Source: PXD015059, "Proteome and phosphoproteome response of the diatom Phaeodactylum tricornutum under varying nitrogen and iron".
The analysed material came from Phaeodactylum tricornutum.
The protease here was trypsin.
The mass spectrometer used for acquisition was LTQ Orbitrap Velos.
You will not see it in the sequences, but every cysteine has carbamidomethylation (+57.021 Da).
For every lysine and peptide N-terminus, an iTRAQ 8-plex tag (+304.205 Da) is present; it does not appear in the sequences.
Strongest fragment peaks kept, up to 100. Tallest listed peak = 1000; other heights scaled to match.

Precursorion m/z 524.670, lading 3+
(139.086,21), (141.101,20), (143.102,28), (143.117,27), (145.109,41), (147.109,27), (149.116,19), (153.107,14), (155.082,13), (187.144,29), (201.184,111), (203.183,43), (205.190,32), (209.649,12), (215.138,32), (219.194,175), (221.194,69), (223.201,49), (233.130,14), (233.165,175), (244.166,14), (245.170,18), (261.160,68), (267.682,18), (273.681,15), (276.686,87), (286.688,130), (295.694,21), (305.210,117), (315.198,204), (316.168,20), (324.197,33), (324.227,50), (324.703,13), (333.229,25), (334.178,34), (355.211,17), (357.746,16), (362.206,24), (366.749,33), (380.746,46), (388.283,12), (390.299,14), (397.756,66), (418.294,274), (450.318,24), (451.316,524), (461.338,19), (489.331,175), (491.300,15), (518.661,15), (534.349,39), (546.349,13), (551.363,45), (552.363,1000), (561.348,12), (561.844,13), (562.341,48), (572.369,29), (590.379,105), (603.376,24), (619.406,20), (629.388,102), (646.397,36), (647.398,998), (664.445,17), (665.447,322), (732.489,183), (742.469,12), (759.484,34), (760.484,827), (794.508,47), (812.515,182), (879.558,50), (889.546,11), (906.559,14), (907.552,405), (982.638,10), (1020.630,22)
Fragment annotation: {"y1": 451.316, "y2": 552.363, "y2++": 276.686, "y3": 665.447, "y3++": 333.229, "y4": 812.515, "b1": 418.294, "b2": 489.331, "b3": 590.379, "b4": 647.398, "b5": 760.484, "b6": 907.552, "b7": 1020.630, "y2-H2O": 534.349, "y2-H2O++": 267.682, "y4-H2O": 794.508, "y4-H2O++": 397.756, "b3-H2O": 572.369, "b4-H2O": 629.388, "b5-H2O": 742.469, "b6-H2O": 889.546, "a1": 390.299, "a2": 461.338, "a4": 619.406, "a5": 732.489, "a6": 879.558, "prec-H2O+++": 518.661, "internal-LT-CO": 187.144, "internal-LT": 215.138, "internal-IF-CO": 233.165, "internal-IF": 261.160, "internal-FLT": 362.206, "cleaved tag": 305.210}
Top hit: LATGIFLTK (confidence 99%)
Modifications: only the fixed ones; Elemental formula: C60[13C]14H126N16[15N]2O18; Backbone bonds with an ion: 8 of 8; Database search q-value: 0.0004; Neutral mass: 1570.988 Da; Residues the ladder does not order: none